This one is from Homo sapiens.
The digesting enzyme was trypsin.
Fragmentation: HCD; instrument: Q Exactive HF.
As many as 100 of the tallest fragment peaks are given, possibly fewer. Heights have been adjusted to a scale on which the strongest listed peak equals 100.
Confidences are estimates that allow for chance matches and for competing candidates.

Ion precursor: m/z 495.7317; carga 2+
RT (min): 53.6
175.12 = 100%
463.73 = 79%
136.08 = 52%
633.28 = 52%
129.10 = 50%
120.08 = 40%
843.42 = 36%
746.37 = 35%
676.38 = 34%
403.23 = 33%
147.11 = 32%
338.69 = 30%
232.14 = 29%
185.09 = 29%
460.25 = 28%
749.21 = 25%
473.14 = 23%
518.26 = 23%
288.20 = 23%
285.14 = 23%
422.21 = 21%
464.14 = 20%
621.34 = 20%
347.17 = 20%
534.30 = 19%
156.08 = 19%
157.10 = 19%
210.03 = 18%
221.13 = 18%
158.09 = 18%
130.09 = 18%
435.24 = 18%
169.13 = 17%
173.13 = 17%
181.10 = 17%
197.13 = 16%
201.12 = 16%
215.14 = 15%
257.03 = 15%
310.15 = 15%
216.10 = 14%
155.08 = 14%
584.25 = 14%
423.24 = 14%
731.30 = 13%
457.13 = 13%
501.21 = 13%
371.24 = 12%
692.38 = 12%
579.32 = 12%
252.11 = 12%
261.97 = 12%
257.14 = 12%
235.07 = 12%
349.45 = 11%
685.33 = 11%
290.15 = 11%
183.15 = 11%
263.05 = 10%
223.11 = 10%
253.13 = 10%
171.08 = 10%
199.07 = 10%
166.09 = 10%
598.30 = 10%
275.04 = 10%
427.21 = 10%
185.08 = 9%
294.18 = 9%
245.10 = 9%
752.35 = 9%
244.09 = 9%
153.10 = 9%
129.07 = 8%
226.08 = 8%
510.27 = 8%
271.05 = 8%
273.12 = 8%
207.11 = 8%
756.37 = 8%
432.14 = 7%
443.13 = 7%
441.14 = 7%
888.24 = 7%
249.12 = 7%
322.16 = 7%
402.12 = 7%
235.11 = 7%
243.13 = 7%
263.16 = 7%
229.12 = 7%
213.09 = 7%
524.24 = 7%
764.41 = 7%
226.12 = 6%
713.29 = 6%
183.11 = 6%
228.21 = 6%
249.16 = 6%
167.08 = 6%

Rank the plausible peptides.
{"M[Oxidation]PLDDLDR": 0.99}

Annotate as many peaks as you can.
y1 175.12 | prec-CH4SO++ 463.73 | y5 633.28 | y7 843.42 | y6 746.37 | y3 403.23 | y4 518.26 | y7++ 422.21 | y1-NH3 158.09 | b2-CH4SO 181.10 | y2 290.15 | b3-CH4SO 294.18 | b2 245.10 | y2-NH3 273.12 | b5-CH4SO 524.24

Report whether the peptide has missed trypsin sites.
None present.

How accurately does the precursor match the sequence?
m/z calculated: 495.7317. Resulting error: +0.1 ppm.

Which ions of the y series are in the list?
y1, y2, y3, y4, y5, y6 and y7.